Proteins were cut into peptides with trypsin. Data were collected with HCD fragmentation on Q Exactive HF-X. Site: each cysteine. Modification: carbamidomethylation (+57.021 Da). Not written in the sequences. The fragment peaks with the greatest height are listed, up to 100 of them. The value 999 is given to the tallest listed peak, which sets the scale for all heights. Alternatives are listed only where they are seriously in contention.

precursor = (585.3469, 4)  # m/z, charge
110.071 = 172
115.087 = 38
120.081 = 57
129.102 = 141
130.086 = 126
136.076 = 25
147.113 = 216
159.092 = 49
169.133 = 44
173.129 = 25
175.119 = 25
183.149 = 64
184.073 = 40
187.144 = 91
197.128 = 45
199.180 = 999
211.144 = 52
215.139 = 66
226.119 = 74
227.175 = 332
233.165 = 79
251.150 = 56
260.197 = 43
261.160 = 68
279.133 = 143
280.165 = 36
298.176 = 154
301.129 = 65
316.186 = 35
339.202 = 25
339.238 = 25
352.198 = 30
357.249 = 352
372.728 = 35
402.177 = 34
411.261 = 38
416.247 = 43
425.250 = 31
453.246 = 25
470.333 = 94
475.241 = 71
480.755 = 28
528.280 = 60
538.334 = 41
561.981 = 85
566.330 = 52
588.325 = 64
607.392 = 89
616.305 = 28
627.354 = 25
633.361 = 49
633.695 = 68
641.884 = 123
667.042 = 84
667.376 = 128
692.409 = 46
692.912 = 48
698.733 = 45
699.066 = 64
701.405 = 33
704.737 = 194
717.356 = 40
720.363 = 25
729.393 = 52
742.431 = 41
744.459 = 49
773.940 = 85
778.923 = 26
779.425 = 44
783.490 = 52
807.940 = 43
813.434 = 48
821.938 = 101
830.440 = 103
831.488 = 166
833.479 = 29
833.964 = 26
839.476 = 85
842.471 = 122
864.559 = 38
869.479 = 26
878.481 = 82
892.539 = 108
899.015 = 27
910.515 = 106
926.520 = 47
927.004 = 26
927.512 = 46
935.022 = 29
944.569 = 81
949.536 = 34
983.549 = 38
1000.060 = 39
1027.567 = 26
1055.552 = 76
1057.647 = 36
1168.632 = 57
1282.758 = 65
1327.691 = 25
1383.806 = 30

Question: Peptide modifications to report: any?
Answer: No, nothing to report.

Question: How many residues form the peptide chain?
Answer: The peptide is 20 residues long.

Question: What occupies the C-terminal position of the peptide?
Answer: Lysine, i.e. K.

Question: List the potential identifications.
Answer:
1) IILTTLHYTPQLLSHHLPLK	very strong, 99%

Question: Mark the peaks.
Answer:
mz,ion
199.180,a2+
357.249,y3+
227.175,b2+
147.113,y1+
704.737,y18+++
110.071,imm(H)
831.488,y7+
298.176,int LTT-H2O
129.102,y1-H2O+
667.376,y17+++ isotope
130.086,y1-NH3+
641.884,y11++
842.471,y14++
470.333,y4+
187.144,int LT-CO
607.392,y5+
773.940,y13++
561.981,y14+++
667.042,y17+++
944.569,y8+
226.119,int PQ
475.241,int LSHH
633.695,y16+++ isotope
215.139,int LT
301.129,int HY
1282.758,y11+
183.149,int LP-CO
251.150,int LH
211.144,int LP
633.361,y16+++
692.912,y12++ isotope
692.409,y12++
197.128,int LT-H2O
260.197,y2+
416.247,y7++
742.431,y19+++
1000.060,y17++
1057.647,y9+
316.186,int LTT
372.728,y6++
402.177,int HYT
949.536,y16++
352.198,int TLH
1383.806,y12+
935.022,b16++
899.015,y15++
833.964,y14-NH3++
453.246,int TTLH
136.076,imm(Y)
339.238,y3-H2O+
339.202,int PQL

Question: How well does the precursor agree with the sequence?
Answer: Calculated m/z: 585.3466; error: +0.5 ppm.

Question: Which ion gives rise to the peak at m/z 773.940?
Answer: The identity of the m/z 773.940 peak is y13++: the last 13 residues (YTPQLLSHHLPLK), charge 2+.